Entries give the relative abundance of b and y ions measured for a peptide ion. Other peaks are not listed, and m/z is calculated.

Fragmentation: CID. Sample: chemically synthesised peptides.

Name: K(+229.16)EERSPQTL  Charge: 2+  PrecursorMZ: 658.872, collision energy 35
233.150/2 = y2
386.729/23 = b4^2+
415.722/5 = y7^2+
430.245/16 = b5^2+
458.261/10 = y4
478.772/4 = b6^2+
487.308/100 = b2
542.801/28 = b7^2+
545.293/9 = y5
593.325/30 = b8^2+
616.350/24 = b3
701.394/23 = y6
772.451/10 = b4
830.437/90 = y7
859.484/7 = b5
1084.595/2 = b7

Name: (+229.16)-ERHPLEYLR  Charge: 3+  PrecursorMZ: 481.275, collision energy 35
175.119/25 = y1
258.161/19 = b2^2+
288.203/4 = y2
326.690/12 = b3^2+
359.213/18 = b1
375.216/7 = b4^2+
395.727/61 = y6^2+
431.758/26 = b5^2+
451.266/41 = y3
464.256/30 = y7^2+
496.280/34 = b6^2+
515.314/36 = b2
542.307/8 = y8^2+
577.811/100 = b7^2+
580.309/46 = y4
634.353/92 = b8^2+
652.373/7 = b3
693.393/20 = y5
790.446/42 = y6
927.505/7 = y7

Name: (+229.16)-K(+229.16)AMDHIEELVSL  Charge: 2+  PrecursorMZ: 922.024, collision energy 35
577.841/9 = b6^2+
587.428/2 = b1
628.813/1 = y11^2+
642.363/10 = b7^2+
658.465/1 = b2
706.884/61 = b8^2+
763.426/100 = b9^2+
789.506/2 = b3
812.960/81 = b10^2+
856.476/34 = b11^2+
904.533/19 = b4
939.515/3 = y8
1041.592/2 = b5
1154.676/2 = b6
1283.718/1 = b7

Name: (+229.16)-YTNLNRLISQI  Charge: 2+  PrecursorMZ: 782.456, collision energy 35
347.193/2 = y3
365.235/5 = y6^2+
393.234/10 = b1
478.798/2 = y8^2+
494.281/5 = b2
496.280/14 = b6^2+
535.819/2 = y9^2+
552.822/15 = b7^2+
608.324/19 = b3
609.364/20 = b8^2+
652.880/11 = b9^2+
716.909/100 = b10^2+
721.408/10 = b4
729.462/4 = y6
835.451/6 = b5
843.505/7 = y7
956.589/11 = y8
991.552/3 = b6
1070.632/9 = y9
1104.636/3 = b7
1171.679/20 = y10
1217.720/11 = b8
1304.752/4 = b9

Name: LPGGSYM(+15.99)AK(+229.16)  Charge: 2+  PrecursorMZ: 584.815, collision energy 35
211.144/2 = b2
268.166/2 = b3
325.187/3 = b4
376.276/33 = y1
379.209/3 = y4^2+
412.219/3 = b5
422.725/2 = y5^2+
447.313/29 = y2
451.236/3 = y6^2+
479.747/11 = y7^2+
528.273/100 = y8^2+
575.282/57 = b6
594.348/16 = y3
722.318/6 = b7
757.412/12 = y4
793.355/10 = b8
844.444/7 = y5
901.465/4 = y6
958.487/18 = y7

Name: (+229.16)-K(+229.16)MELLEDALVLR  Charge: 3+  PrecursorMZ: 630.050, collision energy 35
288.203/1 = y2
294.218/4 = b1^2+
359.738/4 = b2^2+
387.271/2 = y3
424.259/42 = b3^2+
480.801/24 = b4^2+
500.355/2 = y4
537.343/21 = b5^2+
571.393/44 = y5
587.428/3 = b1
601.865/19 = b6^2+
659.378/100 = b7^2+
686.420/10 = y6
694.897/43 = b8^2+
751.439/47 = b9^2+
800.973/23 = b10^2+
815.462/10 = y7
857.515/6 = b11^2+
928.546/8 = y8
1041.630/6 = y9
1301.713/1 = y11

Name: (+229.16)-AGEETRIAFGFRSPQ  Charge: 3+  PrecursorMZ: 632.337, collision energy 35
244.129/6 = y2
301.207/3 = b1
331.161/3 = y3
358.229/2 = b2
419.714/3 = y7^2+
437.235/14 = b6^2+
455.233/2 = y8^2+
487.271/17 = b3
493.777/2 = b7^2+
511.775/2 = y9^2+
529.296/5 = b8^2+
589.825/35 = y10^2+
602.830/9 = b9^2+
616.314/100 = b4
640.349/32 = y11^2+
691.352/15 = y6
704.870/15 = y12^2+
717.362/4 = b5
769.392/2 = y13^2+
782.925/2 = b12^2+
797.902/10 = y14^2+
826.441/2 = b13^2+
838.421/12 = y7
874.968/4 = b14^2+
909.458/11 = y8
1022.542/9 = y9

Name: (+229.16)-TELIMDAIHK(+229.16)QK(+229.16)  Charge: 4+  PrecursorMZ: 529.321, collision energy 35
331.218/1 = b1
333.555/55 = y4^3+
371.250/12 = y5^3+
376.276/17 = y1
394.929/49 = y6^3+
431.300/55 = y3^2+
433.271/11 = y7^3+
460.260/9 = b2
476.951/24 = y8^3+
499.829/100 = y4^2+
504.334/30 = y2
514.646/12 = y9^3+
537.650/13 = b10^3+
552.341/3 = y10^3+
556.371/33 = y5^2+
573.345/34 = b3
580.336/12 = b11^3+
591.890/26 = y6^2+
595.355/4 = y11^3+
627.342/8 = b9^2+
649.403/50 = y7^2+
686.429/53 = b4
714.924/56 = y8^2+
771.466/4 = y9^2+
817.469/5 = b5
861.592/1 = y3
932.496/23 = b6
1003.533/18 = b7
1116.617/12 = b8

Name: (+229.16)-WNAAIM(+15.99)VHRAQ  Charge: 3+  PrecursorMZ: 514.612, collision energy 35
256.140/13 = y4^2+
305.675/9 = y5^2+
374.215/35 = y3
379.192/39 = y6^2+
416.250/9 = b1
435.734/30 = y7^2+
471.253/22 = y8^2+
506.771/35 = y9^2+
530.292/13 = b2
584.810/26 = b8^2+
601.330/35 = b3
610.342/52 = y5
662.861/39 = b9^2+
672.367/100 = b4
698.379/48 = b10^2+
757.377/39 = y6
785.451/52 = b5
870.461/13 = y7
932.486/9 = b6
1031.555/9 = b7

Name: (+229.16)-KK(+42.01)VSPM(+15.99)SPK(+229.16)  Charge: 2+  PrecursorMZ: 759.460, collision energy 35
354.202/3 = y4^2+
357.739/3 = b4^2+
358.265/5 = b1
376.276/100 = y1
402.728/4 = y5^2+
446.244/5 = y6^2+
473.328/31 = y2
479.783/1 = b6^2+
495.778/4 = y7^2+
523.299/2 = b7^2+
528.371/14 = b2
560.361/20 = y3
571.826/44 = b8^2+
580.831/7 = y8^2+
627.439/21 = b3
707.396/19 = y4
714.471/47 = b4
804.449/19 = y5
811.524/2 = b5
891.481/16 = y6
958.559/4 = b6
990.549/10 = y7
1045.591/13 = b7
1142.644/12 = b8
1160.655/5 = y8